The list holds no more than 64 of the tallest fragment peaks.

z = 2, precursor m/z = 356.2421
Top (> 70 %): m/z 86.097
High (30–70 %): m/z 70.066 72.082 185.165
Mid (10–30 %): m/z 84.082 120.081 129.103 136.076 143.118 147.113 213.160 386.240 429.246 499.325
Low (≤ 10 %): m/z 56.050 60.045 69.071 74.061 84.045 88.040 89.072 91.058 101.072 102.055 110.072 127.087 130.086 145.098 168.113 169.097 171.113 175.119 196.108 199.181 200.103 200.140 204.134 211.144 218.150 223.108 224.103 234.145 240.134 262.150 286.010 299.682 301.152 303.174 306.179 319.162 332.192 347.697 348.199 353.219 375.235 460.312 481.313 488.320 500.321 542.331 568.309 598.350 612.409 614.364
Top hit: VLLPAAK, 95%
PTMs: none; Molecular formula: C34H62N8O8; Calculated monoisotopic mass: 710.4691 Da; Matched intensity: 62%; Bonds covered: 5 of 6; Measured neutral mass: 710.470 Da
Labelled peaks:
70.066	imm(P)
72.082	imm(V)
84.082	imm(K-NH3)
86.097	imm(L/I)
129.103	y(1)-H2O
130.086	y(1)-NH3
147.113	y(1)
169.097	PA internal
185.165	a(2)
200.140	y(2)-H2O
211.144	LP internal
213.160	b(2)
218.150	y(2)
240.134	PAA internal
353.219	LPAA internal
386.240	y(4)
499.325	y(5)
612.409	y(6)

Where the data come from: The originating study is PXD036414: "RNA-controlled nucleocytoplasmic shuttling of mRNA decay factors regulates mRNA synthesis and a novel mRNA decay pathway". The sample under study is from Saccharomyces cerevisiae. Recorded for this sample: treatment: anti-FLAG pull-down (bait Xrn1-FLAG); extract: SDS-PAGE in-gel tryptic digest. Digestion protease: trypsin. The instrument was Q Exactive, and the fragmentation method was HCD.